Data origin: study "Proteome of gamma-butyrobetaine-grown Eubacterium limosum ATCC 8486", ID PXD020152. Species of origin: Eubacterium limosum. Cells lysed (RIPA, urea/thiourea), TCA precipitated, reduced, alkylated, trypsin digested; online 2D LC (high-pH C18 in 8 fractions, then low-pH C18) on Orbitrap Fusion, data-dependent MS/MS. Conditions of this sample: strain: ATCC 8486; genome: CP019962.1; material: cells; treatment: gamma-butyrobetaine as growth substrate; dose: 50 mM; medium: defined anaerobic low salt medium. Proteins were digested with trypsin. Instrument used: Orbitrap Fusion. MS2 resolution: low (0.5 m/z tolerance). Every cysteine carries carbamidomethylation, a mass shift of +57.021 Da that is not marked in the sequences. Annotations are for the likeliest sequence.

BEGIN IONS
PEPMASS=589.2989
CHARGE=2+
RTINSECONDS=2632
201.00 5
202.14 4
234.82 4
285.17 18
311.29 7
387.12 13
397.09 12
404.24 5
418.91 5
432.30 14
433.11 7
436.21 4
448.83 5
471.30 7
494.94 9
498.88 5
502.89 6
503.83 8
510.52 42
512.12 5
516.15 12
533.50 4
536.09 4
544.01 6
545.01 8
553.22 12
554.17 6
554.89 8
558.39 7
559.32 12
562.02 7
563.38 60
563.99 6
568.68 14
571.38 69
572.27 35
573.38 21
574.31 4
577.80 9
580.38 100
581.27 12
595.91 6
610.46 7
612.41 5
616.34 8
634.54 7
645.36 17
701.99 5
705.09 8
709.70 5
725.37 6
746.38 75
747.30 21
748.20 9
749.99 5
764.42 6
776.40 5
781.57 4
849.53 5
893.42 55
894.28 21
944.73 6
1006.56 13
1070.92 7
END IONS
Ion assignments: 397.09 y3+ +YSK; 645.36 y5+ +TF; 746.38 y6+ +T; 893.42 y7+ +F; 1006.56 y8+ +L; 503.83 y8++; 285.17 b3+ +GNL; 432.30 b4+ +F; 494.94 y8-H2O++; 616.34 b6-H2O+; 764.42 b7-NH3+; 404.24 a4+; 580.38 p-H2O++; 747.30 y6+ M+1; 894.28 y7+ M+1
Best match: GNLFTTFYSK (0.99)
PTMs: none; Chemical formula: C56H80N12O16; Monoisotopic mass: 1176.5815 Da; Error: +1.5 ppm; Explained intensity: 42%; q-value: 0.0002; Protein: Trimethylamine methyltransferase (B2M23_02255, A0AAC9QRJ9); Precursor neutral mass: 1176.583 Da; Residues the ladder does not order: G1-N2, T6-F7, Y8-K10